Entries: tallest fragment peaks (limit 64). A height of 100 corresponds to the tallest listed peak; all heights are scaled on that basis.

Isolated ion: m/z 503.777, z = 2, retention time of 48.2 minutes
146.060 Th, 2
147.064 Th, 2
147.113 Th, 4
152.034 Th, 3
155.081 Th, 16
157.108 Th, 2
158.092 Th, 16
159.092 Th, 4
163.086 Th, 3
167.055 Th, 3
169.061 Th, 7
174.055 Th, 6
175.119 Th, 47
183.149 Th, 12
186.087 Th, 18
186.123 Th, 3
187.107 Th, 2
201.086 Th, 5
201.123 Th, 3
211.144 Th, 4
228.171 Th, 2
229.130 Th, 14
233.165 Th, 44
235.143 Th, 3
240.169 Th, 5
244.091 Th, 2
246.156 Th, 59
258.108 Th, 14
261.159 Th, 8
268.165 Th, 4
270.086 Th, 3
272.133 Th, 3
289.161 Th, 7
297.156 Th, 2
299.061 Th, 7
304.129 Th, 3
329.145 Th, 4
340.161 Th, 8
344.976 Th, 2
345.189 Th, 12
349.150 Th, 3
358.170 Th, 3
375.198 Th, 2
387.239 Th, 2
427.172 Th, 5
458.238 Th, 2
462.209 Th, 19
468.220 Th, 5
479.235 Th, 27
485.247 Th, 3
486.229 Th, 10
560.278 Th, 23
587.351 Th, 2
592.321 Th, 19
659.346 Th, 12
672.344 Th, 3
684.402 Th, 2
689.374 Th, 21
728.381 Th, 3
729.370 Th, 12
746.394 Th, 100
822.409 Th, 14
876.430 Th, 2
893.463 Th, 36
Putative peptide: IFGPIW[Trp->Kynurenin]NR
Estimated probability: 0.90
Molecular formula: C48H71N13O11
Monoisotopic mass: 1005.5396 Da
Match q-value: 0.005
Protein's organism: Homo sapiens
Precursor neutral mass: 1005.539 Da
Order taken from the database: none
Peak identities: 746.394 (y6), 175.119 (y1), 233.165 (a2), 893.463 (y7), 479.235 (y3), 689.374 (y5), 592.321 (y4), 462.209 (y3-NH3), 158.092 (y1-NH3), 155.081 (internal GP), 183.149 (internal PI-CO), 729.370 (y6-NH3), 345.189 (y5^2+), 261.159 (b2), 289.161 (y2), 268.165 (internal GPI), 159.092 (Imm-W), 211.144 (internal PI), 272.133 (y2-NH3), 672.344 (y5-NH3), 876.430 (y7-NH3), 458.238 (internal GPIW[Trp->Kynurenin]), 157.108 (y1-H2O)

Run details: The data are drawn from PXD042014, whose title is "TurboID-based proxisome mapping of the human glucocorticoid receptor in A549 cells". The biological material was derived from Homo sapiens. Sample conditions: strain: A549; material: cells; extract: streptavidin pull-down of biotinylated proteins. The digestion used trypsin. MS instrument: Q Exactive HF | fragmentation: HCD.